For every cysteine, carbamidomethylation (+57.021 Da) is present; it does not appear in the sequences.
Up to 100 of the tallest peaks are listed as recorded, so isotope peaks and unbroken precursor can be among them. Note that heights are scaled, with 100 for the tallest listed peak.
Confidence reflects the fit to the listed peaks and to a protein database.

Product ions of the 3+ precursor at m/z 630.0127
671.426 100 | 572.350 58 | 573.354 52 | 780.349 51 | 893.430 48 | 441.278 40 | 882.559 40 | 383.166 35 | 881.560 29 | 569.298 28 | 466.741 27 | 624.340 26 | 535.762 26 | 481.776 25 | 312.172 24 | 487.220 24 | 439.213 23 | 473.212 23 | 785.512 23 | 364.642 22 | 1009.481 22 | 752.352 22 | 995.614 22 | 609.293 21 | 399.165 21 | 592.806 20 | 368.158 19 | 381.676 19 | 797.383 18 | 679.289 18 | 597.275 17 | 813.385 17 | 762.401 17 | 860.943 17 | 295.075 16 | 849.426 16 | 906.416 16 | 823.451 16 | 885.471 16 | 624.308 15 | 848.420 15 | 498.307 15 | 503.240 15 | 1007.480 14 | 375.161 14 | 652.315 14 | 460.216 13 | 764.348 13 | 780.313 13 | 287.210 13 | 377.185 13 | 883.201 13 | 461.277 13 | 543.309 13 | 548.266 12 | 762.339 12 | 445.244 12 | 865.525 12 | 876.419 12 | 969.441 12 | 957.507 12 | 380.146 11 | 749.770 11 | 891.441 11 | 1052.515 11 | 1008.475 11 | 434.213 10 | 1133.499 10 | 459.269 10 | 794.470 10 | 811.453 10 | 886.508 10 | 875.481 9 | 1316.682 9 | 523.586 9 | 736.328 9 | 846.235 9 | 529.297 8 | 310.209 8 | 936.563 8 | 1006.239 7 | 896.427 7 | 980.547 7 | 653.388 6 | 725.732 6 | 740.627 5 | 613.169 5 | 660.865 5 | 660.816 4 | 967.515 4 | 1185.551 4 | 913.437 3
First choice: RYNNMTLNPLVINVAR (99%)
Formula: C82H138N26O23S
Monoisotopic mass: 1887.0149 Da
Precursor mass error: +0.7 ppm
Matched intensity: 33%
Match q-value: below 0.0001
Order not fixed by the main ion series: R1-N3, P9-L10, N13-R16
Matched peaks:
  671.426 y6
  572.350 y5
  780.349 b6
  893.430 b7
  441.278 y8 2+
  881.560 y8
  624.340 prec-NH3 3+
  752.352 a6
  995.614 y9
  381.676 b6-H2O 2+
  679.289 b5
  498.307 y9 2+
  1007.480 b8
  548.266 b4
  762.339 b6-H2O
  876.419 b7-NH3
  1008.475 b8 M+1
  434.213 b3
  459.269 y4
  1316.682 b11

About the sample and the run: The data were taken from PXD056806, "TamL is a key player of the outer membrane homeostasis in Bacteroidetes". Derived from Flavobacterium johnsoniae. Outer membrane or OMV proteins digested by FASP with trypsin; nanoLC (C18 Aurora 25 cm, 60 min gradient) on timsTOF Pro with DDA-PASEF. Sample details: medium: CYE medium. Proteolytic enzyme: trypsin. Instrument = timsTOF Pro.